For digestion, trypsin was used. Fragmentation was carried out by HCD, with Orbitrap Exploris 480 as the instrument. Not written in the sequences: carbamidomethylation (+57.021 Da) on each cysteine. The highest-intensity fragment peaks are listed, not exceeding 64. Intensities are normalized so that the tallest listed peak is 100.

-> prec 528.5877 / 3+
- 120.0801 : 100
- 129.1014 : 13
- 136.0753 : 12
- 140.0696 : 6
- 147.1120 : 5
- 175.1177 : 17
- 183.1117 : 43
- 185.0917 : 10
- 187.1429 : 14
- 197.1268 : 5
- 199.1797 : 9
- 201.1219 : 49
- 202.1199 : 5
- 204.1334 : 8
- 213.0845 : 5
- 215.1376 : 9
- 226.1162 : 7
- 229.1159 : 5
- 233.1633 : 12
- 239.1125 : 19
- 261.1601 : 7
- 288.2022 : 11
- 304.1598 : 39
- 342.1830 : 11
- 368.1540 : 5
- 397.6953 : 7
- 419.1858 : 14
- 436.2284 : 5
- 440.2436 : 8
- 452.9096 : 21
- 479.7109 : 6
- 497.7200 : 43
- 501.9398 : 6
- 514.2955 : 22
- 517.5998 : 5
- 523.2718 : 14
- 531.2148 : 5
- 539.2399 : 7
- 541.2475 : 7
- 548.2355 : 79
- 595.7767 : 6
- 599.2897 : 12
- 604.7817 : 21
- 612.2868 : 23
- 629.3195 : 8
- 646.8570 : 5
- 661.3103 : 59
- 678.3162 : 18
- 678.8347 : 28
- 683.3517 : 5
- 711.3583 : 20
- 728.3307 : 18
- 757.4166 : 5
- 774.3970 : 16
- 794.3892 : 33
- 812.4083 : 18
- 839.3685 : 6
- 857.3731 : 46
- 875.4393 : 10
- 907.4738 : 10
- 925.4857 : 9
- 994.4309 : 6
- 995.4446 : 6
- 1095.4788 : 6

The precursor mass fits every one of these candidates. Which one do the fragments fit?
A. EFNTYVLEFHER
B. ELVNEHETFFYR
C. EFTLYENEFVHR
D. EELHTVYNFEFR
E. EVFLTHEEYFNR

Option E: EVFLTHEEYFNR. Matched b and y fragment ions: 2 for A, 1 for B, 1 for C, 2 for D and 11 for E.

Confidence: 0.99
Peak identities: 175.1177 y1, 436.2284 y3, 599.2897 y4, 728.3307 y5, 857.3731 y6, 994.4309 y7, 497.7200 y7++, 1095.4788 y8, 604.7817 y9++, 678.3162 y10++, 229.1159 b2, 839.3685 y6-H2O, 539.2399 y8-H2O++, 595.7767 y9-H2O++, 201.1219 a2, 187.1429 int LT-CO, 197.1268 int LT-H2O, 215.1376 int LT, 233.1633 int FL-CO, 239.1125 int TH, 261.1601 int FL, 368.1540 int THE, 120.0801 immonium F, 136.0753 immonium Y